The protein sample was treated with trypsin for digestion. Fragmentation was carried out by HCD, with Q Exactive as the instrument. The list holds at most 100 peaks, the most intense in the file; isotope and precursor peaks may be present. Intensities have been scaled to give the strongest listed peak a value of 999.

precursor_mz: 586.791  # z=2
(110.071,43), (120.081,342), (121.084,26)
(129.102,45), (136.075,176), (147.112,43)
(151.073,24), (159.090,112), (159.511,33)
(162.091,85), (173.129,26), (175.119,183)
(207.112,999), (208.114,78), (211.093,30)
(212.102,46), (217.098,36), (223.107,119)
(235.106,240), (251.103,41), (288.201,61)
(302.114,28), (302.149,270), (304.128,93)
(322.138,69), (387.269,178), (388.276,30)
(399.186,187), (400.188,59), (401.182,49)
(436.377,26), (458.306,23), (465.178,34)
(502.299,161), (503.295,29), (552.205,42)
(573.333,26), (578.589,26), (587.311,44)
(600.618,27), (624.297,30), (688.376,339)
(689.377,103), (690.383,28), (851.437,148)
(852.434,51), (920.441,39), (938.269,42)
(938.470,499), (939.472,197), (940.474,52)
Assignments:
y1+: 175.119
y2+: 288.201
y3+: 387.269
y4+: 502.299
y5+: 688.376
y6+: 851.437
y7+: 938.470
b2+: 235.106
b3+: 322.138
b2-H2O+: 217.098
b3-H2O+: 304.128
a2+: 207.112
internal SY-CO: 223.107
internal SY: 251.103
internal WD: 302.114
internal WDV: 401.182
internal YWD: 465.178
internal SYWD: 552.205
F immonium: 120.081
Y immonium: 136.075
W immonium: 159.090
F immonium isotope: 121.084
a2+ isotope: 208.114
y3+ isotope: 388.276
y5+ isotope: 689.377
y5+ 2nd isotope: 690.383
y6+ isotope: 852.434
y7+ isotope: 939.472
y7+ 2nd isotope: 940.474
Potential peptides:
- SFSYWDVIR, 95%
Modified residues: none | Chemical formula: C56H77N13O15 | Theoretical neutral mass: 1171.5662 Da | Bonds covered: 7 of 8 | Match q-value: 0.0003 | Order taken from the database: S1-F2